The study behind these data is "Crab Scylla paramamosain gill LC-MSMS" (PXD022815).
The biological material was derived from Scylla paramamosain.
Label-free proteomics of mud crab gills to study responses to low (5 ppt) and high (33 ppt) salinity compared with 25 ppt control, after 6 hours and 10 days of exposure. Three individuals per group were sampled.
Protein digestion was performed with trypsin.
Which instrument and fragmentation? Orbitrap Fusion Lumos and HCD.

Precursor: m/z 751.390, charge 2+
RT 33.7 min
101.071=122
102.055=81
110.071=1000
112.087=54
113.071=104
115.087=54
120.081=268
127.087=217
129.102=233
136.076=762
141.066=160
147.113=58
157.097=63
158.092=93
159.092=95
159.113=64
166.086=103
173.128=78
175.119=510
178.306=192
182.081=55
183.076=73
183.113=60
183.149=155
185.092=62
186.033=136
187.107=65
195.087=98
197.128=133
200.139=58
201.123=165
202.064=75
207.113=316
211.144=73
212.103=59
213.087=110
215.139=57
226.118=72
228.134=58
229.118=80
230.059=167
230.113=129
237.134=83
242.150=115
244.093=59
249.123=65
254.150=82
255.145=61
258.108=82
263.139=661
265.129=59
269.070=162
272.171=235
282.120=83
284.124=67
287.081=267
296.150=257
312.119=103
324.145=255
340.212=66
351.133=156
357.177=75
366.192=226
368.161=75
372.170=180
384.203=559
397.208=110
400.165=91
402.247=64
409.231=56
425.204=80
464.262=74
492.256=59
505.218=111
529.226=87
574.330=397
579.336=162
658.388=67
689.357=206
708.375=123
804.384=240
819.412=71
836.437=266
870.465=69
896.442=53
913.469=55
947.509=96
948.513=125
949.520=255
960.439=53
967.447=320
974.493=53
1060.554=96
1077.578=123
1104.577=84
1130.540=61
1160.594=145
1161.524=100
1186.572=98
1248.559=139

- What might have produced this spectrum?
  (pyro)-QAEIQIQEGLHPR
Chance of being right: 99%
Competing matches: none found

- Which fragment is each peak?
  175.119 [y1]; 272.171 [y2]; 409.231 [y3]; 579.336 [y5]; 708.375 [y6]; 836.437 [y7]; 949.520 [y8]; 1077.578 [y9]; 183.076 [b2]; 312.119 [b3]; 425.204 [b4]; 158.092 [y1-17]; 255.145 [y2-17]; 819.412 [y7-17]; 1060.554 [y9-17]; 284.124 [a3]; 397.208 [a4]; 101.071 [imm(Q)]; 102.055 [imm(E)]; 110.071 [imm(H)]; 112.087 [imm(R-17)]

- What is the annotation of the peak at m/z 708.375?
  The peak at m/z 708.375 comes from y6, that is, the last 6 residues (EGLHPR), charge 1+.